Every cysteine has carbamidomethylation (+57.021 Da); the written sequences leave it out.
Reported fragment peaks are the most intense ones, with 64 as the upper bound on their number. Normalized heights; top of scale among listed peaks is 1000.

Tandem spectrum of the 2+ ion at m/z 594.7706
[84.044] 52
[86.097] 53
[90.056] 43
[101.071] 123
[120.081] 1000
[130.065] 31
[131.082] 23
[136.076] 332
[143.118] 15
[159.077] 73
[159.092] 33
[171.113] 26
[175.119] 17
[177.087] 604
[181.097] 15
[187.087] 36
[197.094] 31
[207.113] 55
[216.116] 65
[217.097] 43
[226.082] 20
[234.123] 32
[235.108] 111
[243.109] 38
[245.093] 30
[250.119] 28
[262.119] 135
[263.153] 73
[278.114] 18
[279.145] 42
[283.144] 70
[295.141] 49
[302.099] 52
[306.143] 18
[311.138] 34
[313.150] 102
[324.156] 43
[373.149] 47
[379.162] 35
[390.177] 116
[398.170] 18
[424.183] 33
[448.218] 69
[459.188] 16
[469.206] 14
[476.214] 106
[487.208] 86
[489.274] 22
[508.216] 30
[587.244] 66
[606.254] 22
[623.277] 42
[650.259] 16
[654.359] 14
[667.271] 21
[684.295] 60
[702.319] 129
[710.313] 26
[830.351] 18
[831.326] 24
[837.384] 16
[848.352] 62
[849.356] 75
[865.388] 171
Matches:
1. FNQPTNYFSA: confident
Modifications: none
Elemental formula: C55H73N13O17
Calculated mass: 1187.5247 Da
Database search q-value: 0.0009
From protein: NADP-dependent oxidoreductase domain-containing protein (SMACR_04649, A0A8S8ZGR5)
Residues: 417-426
Taxon: Sordaria macrospora
Observed mass: 1187.527 Da
Termini: one end was not made by the enzyme
Peak assignments:
ion	m/z
y1	90.056
y2	177.087
y3	324.156
b2	262.119
b3	390.177
b6	702.319
b7	865.388
y2-H2O	159.077
y3-H2O	306.143
y4-H2O	469.206
y6-H2O	684.295
b2-NH3	245.093
b3-NH3	373.149
b7-NH3	848.352
a2	234.123
a7	837.384
int. FS-CO	207.113
int. FS-H2O	217.097
int. FS	235.108
int. NQ	243.109
int. NY-CO	250.119
int. NY	278.114
int. YF-CO	283.144
int. PTN-H2O	295.141
int. YF	311.138
int. PTN	313.150
int. TNY	379.162
int. YFS	398.170
int. PTNY	476.214
int. PTNYFS	710.313
imm(Q-NH3)	84.044
imm(Q)	101.071
imm(F)	120.081
imm(Y)	136.076

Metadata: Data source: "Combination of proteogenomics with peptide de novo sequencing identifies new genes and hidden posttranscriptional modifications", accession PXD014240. The sample was sourced from Sordaria macrospora. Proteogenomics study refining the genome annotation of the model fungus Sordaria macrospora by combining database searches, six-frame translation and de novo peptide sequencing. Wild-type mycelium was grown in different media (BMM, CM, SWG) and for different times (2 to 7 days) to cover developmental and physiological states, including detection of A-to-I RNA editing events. The sample: strain: R19027 (wild type); genotype: wild type; genome: PRJNA391581; material: mycelium; time: 7 days; medium: BMM liquid medium; method: trypsin digestion, pH 8. Digestion: trypsin.